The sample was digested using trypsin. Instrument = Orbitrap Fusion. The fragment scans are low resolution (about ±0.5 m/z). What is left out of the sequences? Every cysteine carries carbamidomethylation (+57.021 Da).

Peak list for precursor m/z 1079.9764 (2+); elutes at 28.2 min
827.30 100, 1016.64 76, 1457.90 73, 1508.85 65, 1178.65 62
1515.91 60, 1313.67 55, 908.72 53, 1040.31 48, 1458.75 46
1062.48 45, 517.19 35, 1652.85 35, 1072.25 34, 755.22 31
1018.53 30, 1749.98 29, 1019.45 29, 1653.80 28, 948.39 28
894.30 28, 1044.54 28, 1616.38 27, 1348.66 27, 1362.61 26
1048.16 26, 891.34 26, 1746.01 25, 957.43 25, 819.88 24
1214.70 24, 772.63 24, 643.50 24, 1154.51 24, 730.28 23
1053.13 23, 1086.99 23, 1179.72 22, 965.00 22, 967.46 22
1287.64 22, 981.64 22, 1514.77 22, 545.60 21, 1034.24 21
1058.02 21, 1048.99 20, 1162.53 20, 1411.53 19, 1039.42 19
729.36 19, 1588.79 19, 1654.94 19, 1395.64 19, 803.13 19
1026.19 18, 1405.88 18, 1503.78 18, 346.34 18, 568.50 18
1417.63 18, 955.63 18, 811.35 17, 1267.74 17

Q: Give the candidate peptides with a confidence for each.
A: TEIYGSCGLCM[Oxidation]VEVEGNPK, 99%

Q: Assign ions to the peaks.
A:
y6	643.50
y7	772.63
y9	1018.53
y10	1178.65
y12	1348.66
y13	1508.85
y13^2+	755.22
y15	1652.85
y15^2+	827.30
y16^2+	908.72
y17^2+	965.00
b7	811.35
b9	981.64
y10 isotope	1179.72
y15 isotope	1653.80